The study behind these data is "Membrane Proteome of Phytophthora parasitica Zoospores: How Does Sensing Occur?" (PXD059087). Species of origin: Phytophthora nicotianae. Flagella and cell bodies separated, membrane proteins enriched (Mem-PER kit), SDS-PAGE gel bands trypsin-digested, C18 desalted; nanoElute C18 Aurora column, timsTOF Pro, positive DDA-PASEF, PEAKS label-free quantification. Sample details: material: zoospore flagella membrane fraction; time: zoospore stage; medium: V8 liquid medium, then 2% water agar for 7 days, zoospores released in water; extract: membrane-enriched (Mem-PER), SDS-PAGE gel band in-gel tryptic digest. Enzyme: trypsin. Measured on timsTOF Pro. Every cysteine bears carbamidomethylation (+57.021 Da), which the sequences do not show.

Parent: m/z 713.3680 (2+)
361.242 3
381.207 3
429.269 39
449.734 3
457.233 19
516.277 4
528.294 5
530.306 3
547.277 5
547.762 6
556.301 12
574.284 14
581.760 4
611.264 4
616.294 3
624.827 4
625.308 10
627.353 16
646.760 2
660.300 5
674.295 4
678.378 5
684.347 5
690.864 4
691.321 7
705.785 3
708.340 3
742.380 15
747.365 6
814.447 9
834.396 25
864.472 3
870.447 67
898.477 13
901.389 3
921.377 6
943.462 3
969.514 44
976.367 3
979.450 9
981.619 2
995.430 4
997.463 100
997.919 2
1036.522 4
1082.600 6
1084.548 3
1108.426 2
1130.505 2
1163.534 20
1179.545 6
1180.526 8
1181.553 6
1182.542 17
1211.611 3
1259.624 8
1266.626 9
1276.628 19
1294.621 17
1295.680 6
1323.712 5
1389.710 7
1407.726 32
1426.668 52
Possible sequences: {"VDELVGADPNQLR": "99%"}
PTMs: none
Molecular formula: C60H100N18O22
Error: -3.2 ppm
Bond coverage: 6 of 12
Precursor neutral mass: 1424.721 Da
Order not fixed by the main ion series: V1-E3, G6-A7, N10-R13
Peak labels: 457.233 b4, 530.306 y4, 556.301 b5, 627.353 y5, 684.347 b7, 742.380 y6, 870.447 y8, 969.514 y9, 1082.600 y10